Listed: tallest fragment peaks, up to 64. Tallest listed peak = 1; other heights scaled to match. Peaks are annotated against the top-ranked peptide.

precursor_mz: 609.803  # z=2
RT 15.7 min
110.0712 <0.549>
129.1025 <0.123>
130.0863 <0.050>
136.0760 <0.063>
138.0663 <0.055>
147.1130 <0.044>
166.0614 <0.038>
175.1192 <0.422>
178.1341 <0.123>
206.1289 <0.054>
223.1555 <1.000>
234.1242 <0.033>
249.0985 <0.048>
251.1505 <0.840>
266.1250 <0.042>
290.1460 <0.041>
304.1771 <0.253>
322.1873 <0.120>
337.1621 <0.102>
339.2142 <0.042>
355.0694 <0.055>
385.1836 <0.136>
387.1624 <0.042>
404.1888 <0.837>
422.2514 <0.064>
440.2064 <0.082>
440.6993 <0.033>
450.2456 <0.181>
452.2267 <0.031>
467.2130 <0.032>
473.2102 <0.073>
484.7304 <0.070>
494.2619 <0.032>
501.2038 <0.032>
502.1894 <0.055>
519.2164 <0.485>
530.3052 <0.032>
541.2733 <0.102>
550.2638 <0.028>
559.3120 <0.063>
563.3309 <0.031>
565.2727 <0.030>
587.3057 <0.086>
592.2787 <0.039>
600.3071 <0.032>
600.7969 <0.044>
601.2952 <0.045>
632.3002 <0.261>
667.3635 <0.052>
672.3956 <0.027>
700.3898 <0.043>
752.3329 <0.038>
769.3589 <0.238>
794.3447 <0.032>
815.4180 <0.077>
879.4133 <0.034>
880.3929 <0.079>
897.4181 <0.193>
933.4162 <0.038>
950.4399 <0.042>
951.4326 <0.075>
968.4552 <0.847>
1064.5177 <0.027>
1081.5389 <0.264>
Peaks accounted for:
175.1192,y1 +R
290.1460,y2 +D
404.1888,y3 +N
519.2164,y4 +N[+0.9840]
632.3002,y5 +L
769.3589,y6 +H
385.1836,y6^2+
897.4181,y7 +Q
968.4552,y8 +A
484.7304,y8^2+
1081.5389,y9 +L
541.2733,y9^2+
251.1505,b2 +HL
322.1873,b3 +A
450.2456,b4 +Q
587.3057,b5 +H
700.3898,b6 +L
815.4180,b7 +N[+0.9840]
387.1624,y3-NH3
501.2038,y4-H2O
502.1894,y4-NH3
752.3329,y6-NH3
879.4133,y7-H2O
880.3929,y7-NH3
440.2064,y7-H2O^2+
440.6993,y7-NH3^2+
950.4399,y8-H2O
951.4326,y8-NH3
1064.5177,y9-NH3
304.1771,b3-H2O
223.1555,a2
422.2514,a4
559.3120,a5
672.3956,a6
600.7969,prec-H2O^2+
601.2952,prec-NH3^2+
266.1250,internal QH
337.1621,internal AQH
110.0712,imm H
Candidates, best first:
#1 HLAQHLN[+0.9840]NDR 0.99
Bond coverage: 9 of 9 | Protein: Semenogelin-1 (SEMG1, P04279) | Species: Homo sapiens

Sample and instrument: Sample origin: Homo sapiens. Experimental condition: clinical group: histologically normal; time: adult; material: prostate; extract: SDS-PAGE gel protein fractionation; method: gel fractionation, LTQ Orbitrap Elite; fraction: 14. Proteins were digested with trypsin. The fragmentation method was HCD.